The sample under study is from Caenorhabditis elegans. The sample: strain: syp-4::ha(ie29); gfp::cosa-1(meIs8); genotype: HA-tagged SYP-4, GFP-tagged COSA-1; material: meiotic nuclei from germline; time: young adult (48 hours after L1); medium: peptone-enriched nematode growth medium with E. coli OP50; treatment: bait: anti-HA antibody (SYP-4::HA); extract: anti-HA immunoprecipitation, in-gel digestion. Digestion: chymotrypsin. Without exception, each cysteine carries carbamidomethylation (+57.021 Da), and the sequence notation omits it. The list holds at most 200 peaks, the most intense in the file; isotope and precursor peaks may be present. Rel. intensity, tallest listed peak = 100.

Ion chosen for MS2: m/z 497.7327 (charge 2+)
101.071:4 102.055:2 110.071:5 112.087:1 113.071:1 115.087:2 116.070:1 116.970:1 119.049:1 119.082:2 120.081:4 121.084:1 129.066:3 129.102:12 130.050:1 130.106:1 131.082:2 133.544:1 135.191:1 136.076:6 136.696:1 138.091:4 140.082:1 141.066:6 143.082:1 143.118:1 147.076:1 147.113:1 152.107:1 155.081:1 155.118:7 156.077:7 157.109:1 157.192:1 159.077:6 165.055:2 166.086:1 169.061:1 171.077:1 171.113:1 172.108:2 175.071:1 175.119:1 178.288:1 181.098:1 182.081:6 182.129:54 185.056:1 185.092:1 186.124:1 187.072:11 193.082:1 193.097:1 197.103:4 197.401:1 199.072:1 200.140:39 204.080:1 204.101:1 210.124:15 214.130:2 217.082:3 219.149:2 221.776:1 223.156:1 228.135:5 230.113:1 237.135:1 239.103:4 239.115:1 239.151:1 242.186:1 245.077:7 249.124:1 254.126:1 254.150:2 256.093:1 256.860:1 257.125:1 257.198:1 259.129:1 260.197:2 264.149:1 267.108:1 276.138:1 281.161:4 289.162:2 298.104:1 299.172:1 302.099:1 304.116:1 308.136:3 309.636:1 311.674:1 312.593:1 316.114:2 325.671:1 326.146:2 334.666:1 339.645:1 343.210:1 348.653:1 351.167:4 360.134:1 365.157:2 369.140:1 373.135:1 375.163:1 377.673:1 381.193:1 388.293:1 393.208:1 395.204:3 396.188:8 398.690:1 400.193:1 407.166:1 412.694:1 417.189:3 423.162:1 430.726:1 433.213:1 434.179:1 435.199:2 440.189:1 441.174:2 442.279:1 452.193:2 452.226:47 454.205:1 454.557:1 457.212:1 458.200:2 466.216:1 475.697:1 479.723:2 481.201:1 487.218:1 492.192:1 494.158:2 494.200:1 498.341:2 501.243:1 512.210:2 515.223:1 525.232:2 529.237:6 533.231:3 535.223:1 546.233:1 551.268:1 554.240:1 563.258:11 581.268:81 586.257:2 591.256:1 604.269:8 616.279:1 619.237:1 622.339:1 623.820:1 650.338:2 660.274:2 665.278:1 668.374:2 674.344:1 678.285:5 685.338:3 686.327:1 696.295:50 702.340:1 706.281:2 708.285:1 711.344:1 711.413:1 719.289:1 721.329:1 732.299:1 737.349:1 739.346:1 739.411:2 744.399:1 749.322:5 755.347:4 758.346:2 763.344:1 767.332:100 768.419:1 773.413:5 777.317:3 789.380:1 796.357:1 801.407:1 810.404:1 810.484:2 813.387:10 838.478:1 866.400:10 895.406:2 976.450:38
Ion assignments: 101.071 (a1), 102.055 (immonium E), 112.087 (immonium R-NH3), 136.076 (immonium Y), 143.118 (VA-CO internal), 159.077 (AD-CO internal), 171.113 (VA internal), 182.081 (y1), 187.072 (AD internal), 200.140 (a2), 210.124 (b2-H2O), 214.130 (GR internal), 217.082 (DE-CO internal), 228.135 (b2), 239.103 (y2), 245.077 (DE internal), 281.161 (b3-H2O), 298.104 (ADE-H2O internal), 299.172 (b3), 302.099 (DEG internal), 316.114 (ADE internal), 339.645 (y6-H2O²⁺), 348.653 (y6²⁺), 373.135 (ADEG internal), 375.163 (y7-H2O²⁺), 395.204 (y3), 396.188 (b4-H2O), 400.193 (EGRG internal), 435.199 (y4-NH3), 452.226 (y4), 458.200 (DEGR internal), 525.232 (b5-H2O), 563.258 (y5-H2O), 581.268 (y5), 678.285 (y6-H2O), 696.295 (y6), 749.322 (y7-H2O), 767.332 (y7), 796.357 (b8-NH3), 813.387 (b8), 866.400 (y8)
ID: QVADEGRGY (almost certain)
Elemental formula: C41H63N13O16 | Theoretical neutral mass: 993.4516 Da | Precursor mass error: -0.7 ppm | Explained intensity: 59% | From protein: glutamine synthetase (gln-6, O02225) | Precursor neutral mass: 993.451 Da | Cleavage: one end was not made by the enzyme